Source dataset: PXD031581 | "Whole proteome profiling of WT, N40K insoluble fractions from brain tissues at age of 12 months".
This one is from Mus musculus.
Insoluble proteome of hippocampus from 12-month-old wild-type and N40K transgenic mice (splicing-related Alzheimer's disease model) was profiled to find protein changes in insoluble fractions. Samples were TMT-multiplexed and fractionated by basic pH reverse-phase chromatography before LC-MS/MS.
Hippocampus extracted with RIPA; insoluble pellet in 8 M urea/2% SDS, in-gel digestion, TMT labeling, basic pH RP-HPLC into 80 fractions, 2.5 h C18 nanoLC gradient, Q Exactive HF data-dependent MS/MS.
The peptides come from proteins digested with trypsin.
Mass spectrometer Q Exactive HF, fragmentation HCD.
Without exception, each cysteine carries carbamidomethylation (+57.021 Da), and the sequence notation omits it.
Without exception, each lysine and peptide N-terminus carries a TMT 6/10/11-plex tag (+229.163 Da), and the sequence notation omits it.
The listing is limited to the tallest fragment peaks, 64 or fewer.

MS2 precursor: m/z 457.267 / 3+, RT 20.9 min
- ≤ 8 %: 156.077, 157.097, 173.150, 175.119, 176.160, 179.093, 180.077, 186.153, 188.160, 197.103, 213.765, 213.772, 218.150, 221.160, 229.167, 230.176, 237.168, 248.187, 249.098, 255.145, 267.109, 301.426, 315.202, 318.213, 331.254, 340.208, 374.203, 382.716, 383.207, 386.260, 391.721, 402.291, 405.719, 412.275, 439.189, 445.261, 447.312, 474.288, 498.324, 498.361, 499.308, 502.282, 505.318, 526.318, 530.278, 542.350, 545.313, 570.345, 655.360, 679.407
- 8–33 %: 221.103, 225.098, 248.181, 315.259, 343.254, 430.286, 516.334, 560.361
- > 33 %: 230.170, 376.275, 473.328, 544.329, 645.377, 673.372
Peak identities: 376.275 (y1) | 473.328 (y2) | 237.168 (y2++) | 560.361 (y3) | 343.254 (b1) | 430.286 (b2) | 544.329 (b3) | 673.372 (b4) | 405.719 (b5++) | 542.350 (y3-H2O) | 679.407 (y4-H2O) | 340.208 (y4-H2O++) | 412.275 (b2-H2O) | 526.318 (b3-H2O) | 655.360 (b4-H2O) | 315.259 (a1) | 402.291 (a2) | 516.334 (a3) | 645.377 (a4) | 197.103 (int(HS-CO)) | 225.098 (int(HS)) | 249.098 (int(EH-H2O)) | 267.109 (int(EH)) | 230.170 (tag ion)
ID: ISNEHSPK, confident
Calculated mass: 1368.7767 Da
Explained intensity: 79%
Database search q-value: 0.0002
Protein: Disks large-associated protein 1 (Dlgap1, Q9D415)
Position in protein: 398-405
Species: Mus musculus
Observed mass: 1368.779 Da